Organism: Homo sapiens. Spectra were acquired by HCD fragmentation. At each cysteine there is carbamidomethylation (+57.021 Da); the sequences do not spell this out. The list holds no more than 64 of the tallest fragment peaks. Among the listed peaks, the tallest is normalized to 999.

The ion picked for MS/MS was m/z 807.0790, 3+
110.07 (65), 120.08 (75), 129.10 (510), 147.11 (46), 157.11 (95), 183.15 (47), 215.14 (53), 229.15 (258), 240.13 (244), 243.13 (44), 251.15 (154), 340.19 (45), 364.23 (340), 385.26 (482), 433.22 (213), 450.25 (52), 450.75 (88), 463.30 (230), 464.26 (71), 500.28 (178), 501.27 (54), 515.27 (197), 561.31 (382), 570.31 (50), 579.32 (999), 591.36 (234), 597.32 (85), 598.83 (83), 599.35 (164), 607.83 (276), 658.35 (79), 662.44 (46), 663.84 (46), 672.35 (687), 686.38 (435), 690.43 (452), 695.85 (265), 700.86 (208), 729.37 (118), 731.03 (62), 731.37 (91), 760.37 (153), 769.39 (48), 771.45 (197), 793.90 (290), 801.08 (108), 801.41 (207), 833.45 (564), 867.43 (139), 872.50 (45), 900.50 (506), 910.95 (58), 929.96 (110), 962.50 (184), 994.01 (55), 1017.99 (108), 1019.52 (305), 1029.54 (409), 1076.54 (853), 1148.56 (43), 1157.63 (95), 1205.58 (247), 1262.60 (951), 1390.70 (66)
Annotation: 229.15 (y2), 385.26 (y3), 500.28 (y4), 599.35 (y5), 686.38 (y6), 833.45 (y7), 962.50 (y8), 1019.52 (y9), 1076.54 (y10), 1205.58 (y11), 1262.60 (y12), 1390.70 (y13), 695.85 (y13++), 760.37 (y14++), 929.96 (y17++), 994.01 (y18++), 433.22 (b3), 561.31 (b4), 771.45 (b6), 900.50 (b7), 450.75 (b7++), 1029.54 (b8), 515.27 (b8++), 1157.63 (b9), 579.32 (b9++), 607.83 (b10++), 672.35 (b11++), 700.86 (b12++), 729.37 (b13++), 793.90 (b14++), 867.43 (b15++), 910.95 (b16++), 1017.99 (b18++), 570.31 (b9-H2O++), 598.83 (b10-H2O++), 663.84 (b11-NH3++), 872.50 (a7), 801.08 (prec-H2O+++), 801.41 (prec-NH3+++), 215.14 (internal LE-CO), 243.13 (internal LE), 340.19 (internal PLE), 597.32 (internal PLEEK), 120.08 (immonium F)
Rank 1: RFEKPLEEKGEGGEFSVDRPI
Estimated probability: 0.99
Modifications: none | Elemental formula: C107H167N29O35 | Calculated mass: 2418.2179 Da | Bonds covered: 16 of 20 | Source protein: SERPINE1 mRNA-binding protein 1 (SERBP1, Q8NC51) | Residues: 137-157 | Measured neutral mass: 2418.215 Da